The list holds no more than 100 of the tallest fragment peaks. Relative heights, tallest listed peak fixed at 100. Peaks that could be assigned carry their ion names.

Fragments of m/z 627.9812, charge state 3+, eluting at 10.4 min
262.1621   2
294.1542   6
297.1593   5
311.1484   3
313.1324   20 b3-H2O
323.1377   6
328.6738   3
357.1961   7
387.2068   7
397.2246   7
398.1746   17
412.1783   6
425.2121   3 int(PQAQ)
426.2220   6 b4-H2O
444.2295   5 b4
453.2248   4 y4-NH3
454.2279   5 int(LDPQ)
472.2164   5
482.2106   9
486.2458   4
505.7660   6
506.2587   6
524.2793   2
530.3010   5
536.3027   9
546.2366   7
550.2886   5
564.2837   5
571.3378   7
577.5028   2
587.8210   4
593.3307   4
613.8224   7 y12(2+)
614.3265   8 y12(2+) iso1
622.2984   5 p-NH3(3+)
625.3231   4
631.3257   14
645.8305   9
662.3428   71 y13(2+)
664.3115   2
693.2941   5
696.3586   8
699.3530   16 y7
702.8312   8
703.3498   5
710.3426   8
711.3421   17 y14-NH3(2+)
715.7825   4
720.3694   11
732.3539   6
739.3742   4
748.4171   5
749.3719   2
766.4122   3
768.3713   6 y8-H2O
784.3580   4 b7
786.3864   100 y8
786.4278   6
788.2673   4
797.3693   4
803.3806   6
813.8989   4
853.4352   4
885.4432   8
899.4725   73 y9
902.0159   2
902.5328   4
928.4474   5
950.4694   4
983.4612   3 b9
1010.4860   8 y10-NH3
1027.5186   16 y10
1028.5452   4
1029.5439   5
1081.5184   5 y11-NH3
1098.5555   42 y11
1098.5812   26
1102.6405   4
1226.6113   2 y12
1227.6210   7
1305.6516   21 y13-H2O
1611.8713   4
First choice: GSWLDPQAQISASAHASR (prob. 0.90)
Chemical formula: C80H124N26O27
Monoisotopic mass: 1880.9129 Da
Intensity explained: 56%
Cleavages seen: 8 of 17
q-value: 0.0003
Observed mass: 1880.922 Da

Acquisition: The proteins were cleaved with trypsin.